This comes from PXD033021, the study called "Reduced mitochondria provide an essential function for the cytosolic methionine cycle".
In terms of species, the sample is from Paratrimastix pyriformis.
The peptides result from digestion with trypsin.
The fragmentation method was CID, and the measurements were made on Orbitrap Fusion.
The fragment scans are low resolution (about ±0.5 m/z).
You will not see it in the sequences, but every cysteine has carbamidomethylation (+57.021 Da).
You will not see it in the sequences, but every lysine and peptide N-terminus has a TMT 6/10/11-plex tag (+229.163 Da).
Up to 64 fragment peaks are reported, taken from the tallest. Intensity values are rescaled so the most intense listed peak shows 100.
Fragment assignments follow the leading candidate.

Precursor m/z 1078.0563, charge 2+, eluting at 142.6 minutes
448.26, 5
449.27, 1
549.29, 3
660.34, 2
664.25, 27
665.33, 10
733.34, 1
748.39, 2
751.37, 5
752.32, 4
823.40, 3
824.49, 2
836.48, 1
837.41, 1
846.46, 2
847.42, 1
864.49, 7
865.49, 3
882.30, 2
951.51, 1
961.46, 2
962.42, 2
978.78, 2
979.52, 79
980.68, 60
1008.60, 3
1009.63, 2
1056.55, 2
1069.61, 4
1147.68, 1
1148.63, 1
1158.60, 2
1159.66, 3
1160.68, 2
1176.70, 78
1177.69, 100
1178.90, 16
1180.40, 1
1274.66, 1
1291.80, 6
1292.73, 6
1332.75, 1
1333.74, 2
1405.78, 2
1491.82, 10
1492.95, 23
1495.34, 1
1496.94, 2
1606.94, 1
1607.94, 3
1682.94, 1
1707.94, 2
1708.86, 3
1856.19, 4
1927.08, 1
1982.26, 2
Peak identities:
y6	823.40
y8 +GQ	1008.60
y10 +PA	1176.70
y11 +D	1291.80
y13 +SI	1491.82
b2 +AF	448.26
b3 +T	549.29
b4 +D	664.25
b5 +S	751.37
b6 +I	864.49
b7 +D	979.52
b9 +PA	1147.68
b11 +GQ	1332.75
y10-NH3	1159.66
b7-H2O	961.46
b7-NH3	962.42
b2 isotope	449.27
b4 isotope	665.33
y6 isotope	824.49
b6 isotope	865.49
b7 isotope	980.68
y8 isotope	1009.63
b9 isotope	1148.63
y10-NH3 isotope	1160.68
y11 isotope	1292.73
Match: AFTDSIDPAGQYWSLVR 99%
Elemental formula: C96[13C]4H148N23[15N]O29
Calculated mass: 2154.0949 Da
Mass error: +1.5 ppm
Explained intensity: 63%
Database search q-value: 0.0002
From protein: Narbonolide/10-deoxymethynolide synthase PikA1 (PAPYR_8948, A0ABQ8U9J5)
Taxon: Paratrimastix pyriformis
Measured neutral mass: 2154.098 Da
Order not shown by the fragments: A1-F2, P8-A9, G10-Q11, Y12-R17